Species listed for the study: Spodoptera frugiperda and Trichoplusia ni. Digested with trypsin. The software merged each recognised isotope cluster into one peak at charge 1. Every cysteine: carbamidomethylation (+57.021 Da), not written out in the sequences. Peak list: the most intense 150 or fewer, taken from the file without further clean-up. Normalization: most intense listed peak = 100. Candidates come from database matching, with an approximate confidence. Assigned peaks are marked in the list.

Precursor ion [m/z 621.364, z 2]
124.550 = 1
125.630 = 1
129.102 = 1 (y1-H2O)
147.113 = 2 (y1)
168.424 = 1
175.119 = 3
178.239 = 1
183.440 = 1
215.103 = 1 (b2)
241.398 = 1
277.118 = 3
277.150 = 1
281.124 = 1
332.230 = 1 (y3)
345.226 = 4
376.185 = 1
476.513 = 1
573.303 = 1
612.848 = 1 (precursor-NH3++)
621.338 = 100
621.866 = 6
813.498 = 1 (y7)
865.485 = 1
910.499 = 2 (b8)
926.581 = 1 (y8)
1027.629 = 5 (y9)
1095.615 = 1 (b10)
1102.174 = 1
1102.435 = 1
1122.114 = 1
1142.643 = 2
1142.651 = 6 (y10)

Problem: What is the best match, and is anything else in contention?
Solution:
#1 VN[Deamidated]TLIRPDGKK (98%)

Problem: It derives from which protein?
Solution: Ribosomal protein L23A (LOC118267047, A0A0K2CTV1, Spodoptera frugiperda), residues 265 to 275; the same sequence is also encoded elsewhere (other genes: 1).

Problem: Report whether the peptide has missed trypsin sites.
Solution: Missed sites: 1, after K10.

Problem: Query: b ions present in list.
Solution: b2, b8 and b10.